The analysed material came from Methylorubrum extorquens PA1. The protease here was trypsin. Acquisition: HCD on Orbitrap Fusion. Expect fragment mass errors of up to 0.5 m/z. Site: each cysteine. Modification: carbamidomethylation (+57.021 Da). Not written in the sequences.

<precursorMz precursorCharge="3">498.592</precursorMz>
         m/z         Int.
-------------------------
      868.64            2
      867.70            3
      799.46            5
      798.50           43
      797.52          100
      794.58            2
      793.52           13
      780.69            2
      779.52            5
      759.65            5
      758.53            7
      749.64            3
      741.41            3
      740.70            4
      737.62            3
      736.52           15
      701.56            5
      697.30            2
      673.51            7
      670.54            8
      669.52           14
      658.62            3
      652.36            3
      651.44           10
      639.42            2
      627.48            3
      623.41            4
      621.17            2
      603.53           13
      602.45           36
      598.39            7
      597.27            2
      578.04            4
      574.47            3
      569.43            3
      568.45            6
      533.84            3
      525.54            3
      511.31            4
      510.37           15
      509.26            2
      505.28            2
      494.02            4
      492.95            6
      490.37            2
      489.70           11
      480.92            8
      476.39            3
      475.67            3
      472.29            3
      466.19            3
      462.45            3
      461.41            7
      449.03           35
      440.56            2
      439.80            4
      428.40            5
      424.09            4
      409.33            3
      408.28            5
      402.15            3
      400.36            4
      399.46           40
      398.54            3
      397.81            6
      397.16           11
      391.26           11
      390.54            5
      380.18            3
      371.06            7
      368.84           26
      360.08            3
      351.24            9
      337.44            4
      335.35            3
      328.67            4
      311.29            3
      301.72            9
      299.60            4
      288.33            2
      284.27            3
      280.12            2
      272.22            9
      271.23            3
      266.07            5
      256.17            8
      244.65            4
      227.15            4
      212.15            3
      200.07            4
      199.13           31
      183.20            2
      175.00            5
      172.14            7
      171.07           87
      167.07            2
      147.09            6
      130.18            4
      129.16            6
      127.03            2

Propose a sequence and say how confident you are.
{"RYAPNVGPETHPR": "99%"}

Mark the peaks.
272.22 = y2+, 301.72 = b5++, 351.24 = b6++, 368.84 = y6++ or y10+++, 391.26 = b3+, 397.16 = y7++, 510.37 = y4+, 511.31 = y4+ M+1, 602.45 = b5+, 603.53 = b5+ M+1, 639.42 = y5+, 651.44 = b12-H2O++, 669.52 = y12++, 701.56 = b6+, 736.52 = y6+, 737.62 = y6+ M+1, 758.53 = b7+, 759.65 = b7+ M+1, 793.52 = y7+, 794.58 = y7+ M+1